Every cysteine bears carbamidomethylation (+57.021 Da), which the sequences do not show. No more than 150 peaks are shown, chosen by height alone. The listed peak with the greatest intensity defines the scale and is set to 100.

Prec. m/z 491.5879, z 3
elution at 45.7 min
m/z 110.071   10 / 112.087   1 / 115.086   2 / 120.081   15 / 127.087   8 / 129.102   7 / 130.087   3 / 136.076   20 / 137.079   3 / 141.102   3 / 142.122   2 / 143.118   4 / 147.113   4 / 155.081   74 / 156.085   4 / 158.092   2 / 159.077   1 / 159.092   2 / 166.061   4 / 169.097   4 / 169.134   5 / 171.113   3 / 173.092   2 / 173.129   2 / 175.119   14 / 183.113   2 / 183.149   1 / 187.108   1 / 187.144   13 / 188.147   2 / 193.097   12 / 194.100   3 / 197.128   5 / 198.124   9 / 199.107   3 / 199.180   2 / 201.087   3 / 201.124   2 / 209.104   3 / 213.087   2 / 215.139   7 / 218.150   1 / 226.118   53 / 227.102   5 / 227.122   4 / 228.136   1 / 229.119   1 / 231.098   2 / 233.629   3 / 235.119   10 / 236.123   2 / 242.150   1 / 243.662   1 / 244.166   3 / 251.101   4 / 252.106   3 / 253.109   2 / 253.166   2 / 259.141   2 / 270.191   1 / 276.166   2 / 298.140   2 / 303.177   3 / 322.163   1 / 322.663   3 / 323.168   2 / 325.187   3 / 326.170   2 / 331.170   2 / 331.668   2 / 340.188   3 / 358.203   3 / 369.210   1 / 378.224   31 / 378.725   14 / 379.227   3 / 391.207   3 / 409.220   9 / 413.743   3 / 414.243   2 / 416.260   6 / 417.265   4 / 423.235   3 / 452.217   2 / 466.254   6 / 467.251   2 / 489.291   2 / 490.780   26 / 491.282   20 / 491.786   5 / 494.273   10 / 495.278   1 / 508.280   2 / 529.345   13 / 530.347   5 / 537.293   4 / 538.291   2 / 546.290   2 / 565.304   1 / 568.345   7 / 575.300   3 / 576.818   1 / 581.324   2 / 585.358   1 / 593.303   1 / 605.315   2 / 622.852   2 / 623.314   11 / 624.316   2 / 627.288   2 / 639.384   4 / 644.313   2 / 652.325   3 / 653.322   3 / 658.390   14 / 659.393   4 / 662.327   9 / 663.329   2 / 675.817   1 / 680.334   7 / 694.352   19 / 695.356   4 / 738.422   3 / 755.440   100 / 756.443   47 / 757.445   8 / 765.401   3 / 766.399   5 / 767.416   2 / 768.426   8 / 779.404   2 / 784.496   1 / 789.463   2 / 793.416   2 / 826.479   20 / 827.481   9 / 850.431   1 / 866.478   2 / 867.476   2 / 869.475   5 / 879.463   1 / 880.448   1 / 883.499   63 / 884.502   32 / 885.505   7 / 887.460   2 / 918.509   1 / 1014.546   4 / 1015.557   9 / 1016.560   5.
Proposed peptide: HASLPSSVAEAFTR
Probability correct: 99%
Other possibilities: n/a
Monoisotopic mass: 1471.7419 Da
Share of listed intensity explained: 14%
Backbone bonds with an ion: 10 of 13
Source protein: Glutamate receptor ionotropic, NMDA 2C (Grin2c, Q01098)
Position in protein: 1082-1095
Observed mass: 1471.742 Da
Marked peaks: imm. H = 110.071 | imm. R-NH3 = 112.087 | imm. F = 120.081 | y1-NH3 = 158.092 | y1 = 175.119 | b2 = 209.104 | y2-NH3 = 259.141 | y2 = 276.166 | b7-H2O++ = 331.668 | b4-H2O = 391.207 | b4 = 409.220 | y3 = 423.235 | y4 = 494.273 | y4 M+1 = 495.278 | b6-H2O = 575.300 | b6 = 593.303 | y5 = 623.314 | y5 M+1 = 624.316 | b7-H2O = 662.327 | b7-H2O M+1 = 663.329 | b7 = 680.334 | y6 = 694.352 | y6 M+1 = 695.356 | b8 = 779.404 | y7 = 793.416 | y8 = 880.448

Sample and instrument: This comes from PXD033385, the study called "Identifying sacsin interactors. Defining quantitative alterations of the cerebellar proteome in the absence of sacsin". Species listed for the study: Homo sapiens and Mus musculus. Sample details: strain: C57BL/6; material: cerebellum; genotype: Sacs knockout; extract: whole tissue lysate (8 M urea); method: Orbitrap Exploris 480. Digested with trypsin. MS/MS fragmentation: HCD.